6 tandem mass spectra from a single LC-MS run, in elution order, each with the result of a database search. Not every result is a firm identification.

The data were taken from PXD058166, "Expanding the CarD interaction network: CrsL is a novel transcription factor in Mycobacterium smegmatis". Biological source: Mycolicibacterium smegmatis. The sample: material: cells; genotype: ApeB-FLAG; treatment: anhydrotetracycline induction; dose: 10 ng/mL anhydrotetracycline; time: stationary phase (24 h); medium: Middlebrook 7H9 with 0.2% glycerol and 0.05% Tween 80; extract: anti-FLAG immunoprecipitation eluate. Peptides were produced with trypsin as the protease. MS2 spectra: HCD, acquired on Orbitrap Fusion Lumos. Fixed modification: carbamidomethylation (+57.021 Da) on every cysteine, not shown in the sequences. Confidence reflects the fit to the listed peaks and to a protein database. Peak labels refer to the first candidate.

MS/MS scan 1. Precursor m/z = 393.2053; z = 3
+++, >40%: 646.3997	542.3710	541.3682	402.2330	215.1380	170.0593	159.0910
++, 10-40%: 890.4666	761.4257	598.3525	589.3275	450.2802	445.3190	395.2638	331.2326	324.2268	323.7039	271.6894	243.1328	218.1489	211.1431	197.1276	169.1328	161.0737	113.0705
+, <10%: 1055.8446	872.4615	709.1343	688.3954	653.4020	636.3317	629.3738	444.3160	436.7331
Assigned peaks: 450.2802 y3 | 646.3997 y5 | 323.7039 y5^2 | 761.4257 y6 | 890.4666 y7 | 629.3738 y5-NH3 | 872.4615 y7-H2O | 436.7331 y7-H2O^2
Suggested sequence: VGMEDPVKFR
Confidence: 0.90
Mods: none
Molecular formula: C52H84N14O15S
Mass error: -1.7 ppm
Bond coverage: 4 of 9
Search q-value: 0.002
Order not fixed by the main ion series: V1-M3, P6-V7, K8-R10

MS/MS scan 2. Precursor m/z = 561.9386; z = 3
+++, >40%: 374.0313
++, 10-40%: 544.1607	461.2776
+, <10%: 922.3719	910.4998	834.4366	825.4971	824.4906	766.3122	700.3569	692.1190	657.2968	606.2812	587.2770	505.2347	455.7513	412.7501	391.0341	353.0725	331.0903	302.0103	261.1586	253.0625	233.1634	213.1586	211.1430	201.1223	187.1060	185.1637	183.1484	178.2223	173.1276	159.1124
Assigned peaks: 505.2347 y5 | 606.2812 y6 | 766.3122 y7 | 261.1586 b2 | 233.1634 a2
Suggested sequence: FLVLGTGETCTGDSAR
Confidence: 0.90
Mods: only the fixed ones
Molecular formula: C70H114N20O26S
Mass error: +0.3 ppm
Bond coverage: 4 of 15
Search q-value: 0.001
Order not fixed by the main ion series: F1-L2, V3-T9, G12-R16

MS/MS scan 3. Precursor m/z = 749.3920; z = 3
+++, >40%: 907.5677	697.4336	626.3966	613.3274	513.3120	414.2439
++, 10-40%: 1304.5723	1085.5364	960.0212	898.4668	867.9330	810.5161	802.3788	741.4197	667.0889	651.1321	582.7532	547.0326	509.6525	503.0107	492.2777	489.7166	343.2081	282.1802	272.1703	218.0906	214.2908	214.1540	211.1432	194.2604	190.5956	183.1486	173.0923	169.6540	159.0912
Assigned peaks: 272.1703 y2 | 343.2081 y3 | 414.2439 y4 | 513.3120 y5 | 626.3966 y6 | 697.4336 y7 | 810.5161 y8 | 907.5677 y9 | 489.7166 b8-H2O^2 | 582.7532 b10-NH3^2 | 214.1540 a2 | 183.1486 int. PL-CO | 211.1432 int. PL | 282.1802 int. PLA
Suggested sequence: QLEEHFPDQGASPLALVAAPR
Confidence: 0.90
Mods: none
Molecular formula: C100H156N28O31
Mass error: +2.2 ppm
Bond coverage: 8 of 20
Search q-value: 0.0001
Order not fixed by the main ion series: Q1-S12, P20-R21

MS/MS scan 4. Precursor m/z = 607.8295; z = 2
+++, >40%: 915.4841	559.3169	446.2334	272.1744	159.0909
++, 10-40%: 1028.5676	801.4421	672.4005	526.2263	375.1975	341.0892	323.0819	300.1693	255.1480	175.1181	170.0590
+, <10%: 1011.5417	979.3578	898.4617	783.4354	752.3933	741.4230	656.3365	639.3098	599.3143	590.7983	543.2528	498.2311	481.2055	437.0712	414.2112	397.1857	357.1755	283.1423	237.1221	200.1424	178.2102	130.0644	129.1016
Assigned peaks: 175.1181 y1 | 375.1975 y3 | 446.2334 y4 | 559.3169 y5 | 672.4005 y6 | 801.4421 y7 | 915.4841 y8 | 1028.5676 y9 | 300.1693 b2 | 414.2112 b3 | 543.2528 b4 | 656.3365 b5 | 783.4354 y7-H2O | 898.4617 y8-NH3 | 1011.5417 y9-NH3 | 397.1857 b3-NH3 | 526.2263 b4-NH3 | 639.3098 b5-NH3 | 752.3933 b6-NH3 | 272.1744 a2 | 599.3143 parent-NH3^2 | 357.1755 int. LNE | 159.0909 immonium W
Suggested sequence: WLNELIAAER
Confidence: 0.99
Mods: none
Molecular formula: C55H87N15O16
Mass error: -0.9 ppm
Bond coverage: 8 of 9
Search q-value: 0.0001
Order not fixed by the main ion series: A8-E9

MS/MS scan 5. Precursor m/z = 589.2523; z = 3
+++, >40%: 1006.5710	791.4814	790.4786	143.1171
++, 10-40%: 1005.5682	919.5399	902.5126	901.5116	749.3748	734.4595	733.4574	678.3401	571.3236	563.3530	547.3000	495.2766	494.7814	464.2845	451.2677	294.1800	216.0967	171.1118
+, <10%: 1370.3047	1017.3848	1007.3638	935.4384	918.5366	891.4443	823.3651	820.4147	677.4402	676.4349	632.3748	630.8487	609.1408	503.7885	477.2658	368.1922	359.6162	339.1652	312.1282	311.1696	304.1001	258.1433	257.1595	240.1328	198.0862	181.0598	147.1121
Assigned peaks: 547.3000 y5 | 678.3401 y6 | 749.3748 y7 | 820.4147 y8 | 935.4384 y9
Suggested sequence: CDCGPQLDAAMAMVAR
Confidence: 0.90
Mods: only the fixed ones
Molecular formula: C69H116N22O24S4
Mass error: -3.7 ppm
Bond coverage: 5 of 15
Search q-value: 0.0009
Order not fixed by the main ion series: C1-L7, A12-R16

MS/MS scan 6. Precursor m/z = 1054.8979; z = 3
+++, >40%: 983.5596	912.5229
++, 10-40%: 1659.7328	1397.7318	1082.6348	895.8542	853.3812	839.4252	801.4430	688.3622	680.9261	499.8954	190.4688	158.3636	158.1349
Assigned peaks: 912.5229 y7 | 983.5596 y8 | 1082.6348 y9 | 1397.7318 y12 | 801.4430 b8
Suggested sequence: LALAGEFVPDAVNVGGGVVGEEVAPWLELVR
Confidence: 0.60
Other contenders: something else 0.40